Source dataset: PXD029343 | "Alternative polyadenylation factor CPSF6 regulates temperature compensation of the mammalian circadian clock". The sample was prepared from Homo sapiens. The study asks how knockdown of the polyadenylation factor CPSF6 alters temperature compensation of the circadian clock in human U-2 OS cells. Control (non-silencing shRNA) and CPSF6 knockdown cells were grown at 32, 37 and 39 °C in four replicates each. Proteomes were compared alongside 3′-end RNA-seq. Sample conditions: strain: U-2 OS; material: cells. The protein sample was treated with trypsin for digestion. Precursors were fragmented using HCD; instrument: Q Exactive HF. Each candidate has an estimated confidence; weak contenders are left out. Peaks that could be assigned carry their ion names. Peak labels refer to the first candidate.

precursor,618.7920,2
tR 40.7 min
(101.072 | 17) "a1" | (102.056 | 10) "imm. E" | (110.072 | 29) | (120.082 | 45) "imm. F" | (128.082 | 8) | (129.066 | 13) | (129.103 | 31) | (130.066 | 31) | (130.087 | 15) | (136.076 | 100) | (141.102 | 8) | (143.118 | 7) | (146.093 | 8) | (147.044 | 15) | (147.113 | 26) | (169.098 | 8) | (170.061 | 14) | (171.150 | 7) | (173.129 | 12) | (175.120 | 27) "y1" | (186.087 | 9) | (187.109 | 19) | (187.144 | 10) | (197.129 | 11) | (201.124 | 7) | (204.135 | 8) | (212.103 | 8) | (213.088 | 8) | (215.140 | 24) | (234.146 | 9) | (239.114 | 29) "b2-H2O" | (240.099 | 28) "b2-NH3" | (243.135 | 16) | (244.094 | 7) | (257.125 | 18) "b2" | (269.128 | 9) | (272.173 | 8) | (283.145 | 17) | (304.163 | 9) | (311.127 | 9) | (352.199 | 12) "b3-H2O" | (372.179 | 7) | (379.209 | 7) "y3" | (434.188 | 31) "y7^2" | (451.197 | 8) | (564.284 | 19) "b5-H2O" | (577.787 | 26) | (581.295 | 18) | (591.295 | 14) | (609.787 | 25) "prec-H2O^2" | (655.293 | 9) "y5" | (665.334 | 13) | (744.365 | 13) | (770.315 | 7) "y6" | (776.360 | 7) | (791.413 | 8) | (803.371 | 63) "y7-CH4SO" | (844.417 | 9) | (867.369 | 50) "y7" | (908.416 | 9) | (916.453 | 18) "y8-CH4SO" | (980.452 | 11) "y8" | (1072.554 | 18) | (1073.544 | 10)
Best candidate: QQLPDM[+15.9949]EFGR (0.99)
PTMs: oxidation on M6 | Chemical formula: C52H81N15O18S | Matched intensity: 39% | Cleavages seen: 6 of 9 | Protein: Peptidylprolyl isomerase domain and WD repeat-containing protein 1 (PPWD1, Q96BP3) | Position in protein: 333-342 | Organism: Homo sapiens | Observed mass: 1235.569 Da | Order taken from the database: M6-E7, F8-G9